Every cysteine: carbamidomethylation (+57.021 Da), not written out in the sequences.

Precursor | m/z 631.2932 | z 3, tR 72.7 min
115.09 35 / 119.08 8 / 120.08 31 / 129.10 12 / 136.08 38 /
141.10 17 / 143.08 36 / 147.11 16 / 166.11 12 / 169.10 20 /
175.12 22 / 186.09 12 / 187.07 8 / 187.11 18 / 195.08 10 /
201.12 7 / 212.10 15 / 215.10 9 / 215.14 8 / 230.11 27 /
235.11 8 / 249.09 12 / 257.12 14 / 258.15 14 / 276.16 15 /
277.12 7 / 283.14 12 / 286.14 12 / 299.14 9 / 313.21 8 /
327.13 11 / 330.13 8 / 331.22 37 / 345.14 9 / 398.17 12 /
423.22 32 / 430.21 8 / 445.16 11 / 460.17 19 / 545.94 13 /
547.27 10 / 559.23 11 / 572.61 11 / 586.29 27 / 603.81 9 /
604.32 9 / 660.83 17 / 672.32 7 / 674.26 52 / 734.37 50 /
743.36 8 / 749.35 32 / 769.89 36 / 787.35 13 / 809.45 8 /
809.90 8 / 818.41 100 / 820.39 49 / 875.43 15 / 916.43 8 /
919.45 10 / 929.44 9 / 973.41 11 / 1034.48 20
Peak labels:
m/z 120.08: imm. F
m/z 129.10: y1-H2O
m/z 136.08: imm. Y
m/z 147.11: y1
m/z 212.10: b2-H2O
m/z 230.11: b2
m/z 258.15: y2-H2O
m/z 276.16: y2
m/z 286.14: internal ADV
m/z 327.13: b3-H2O
m/z 330.13: internal DDV
m/z 345.14: b3
m/z 398.17: internal AYY
m/z 423.22: y3
m/z 445.16: internal DDVD
m/z 460.17: b4
m/z 559.23: b5
m/z 586.29: y4
m/z 674.26: b6
m/z 749.35: y5
m/z 787.35: b7
m/z 820.39: y6
m/z 919.45: y7
m/z 973.41: b9
m/z 1034.48: y8
Likeliest peptide: TQDDVDIADVAYYFEK
Confidence: confident
Alternatives: nothing close
Molecular formula: C85H122N18O31
Theoretical neutral mass: 1890.8523 Da
Cleavages seen: 14 of 15
Observed mass: 1890.858 Da
Residues whose order the peaks leave open: T1-Q2

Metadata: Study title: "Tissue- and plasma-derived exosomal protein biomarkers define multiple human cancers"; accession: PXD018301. Species in the dataset: Homo sapiens and Mus musculus. Sample conditions: strain: 4T1 (breast cancer cell line); material: exosomes from cell culture supernatant; extract: sequential ultracentrifugation, tryptic digest. Enzyme used for proteolysis: trypsin. Fragmented by HCD.